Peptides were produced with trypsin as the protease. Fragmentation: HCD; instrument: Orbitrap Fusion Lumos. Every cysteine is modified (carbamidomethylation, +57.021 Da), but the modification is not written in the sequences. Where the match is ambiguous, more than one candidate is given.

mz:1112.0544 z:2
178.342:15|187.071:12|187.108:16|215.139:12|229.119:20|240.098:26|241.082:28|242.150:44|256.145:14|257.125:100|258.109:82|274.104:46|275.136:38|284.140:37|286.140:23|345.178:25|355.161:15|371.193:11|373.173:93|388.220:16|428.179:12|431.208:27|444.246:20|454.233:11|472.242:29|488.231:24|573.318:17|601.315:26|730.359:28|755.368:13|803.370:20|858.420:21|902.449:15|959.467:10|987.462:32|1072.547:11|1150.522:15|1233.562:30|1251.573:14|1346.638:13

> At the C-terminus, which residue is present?
Residue: glutamine (Q).

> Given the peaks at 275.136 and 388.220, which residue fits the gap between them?
The spacing comes out at 113.084. That corresponds to leucine or isoleucine (L/I), residue mass 113.084.

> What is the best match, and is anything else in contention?
VSGEVPWFGIEQEYTLLQQ
Conf.: very high, 99%
Other candidates: nothing close

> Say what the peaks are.
275.136 (y2) | 388.220 (y3) | 187.108 (b2) | 373.173 (b4) | 472.242 (b5) | 755.368 (b7) | 902.449 (b8) | 959.467 (b9) | 1072.547 (b10) | 257.125 (y2-H2O) | 258.109 (y2-NH3) | 371.193 (y3-NH3) | 355.161 (b4-H2O) | 454.233 (b5-H2O) | 345.178 (a4) | 444.246 (a5) | 274.104 (int. SGE) | 286.140 (int. GEV) | 431.208 (int. PWF) | 488.231 (int. PWFG) | 601.315 (int. PWFGI) | 730.359 (int. PWFGIE)

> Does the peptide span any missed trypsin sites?
Zero missed sites.

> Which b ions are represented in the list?
b2, b4, b5, b7, b8, b9 and b10.

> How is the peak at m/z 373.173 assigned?
The peak at m/z 373.173 comes from b4, that is, the first 4 residues (VSGE), charge 1+.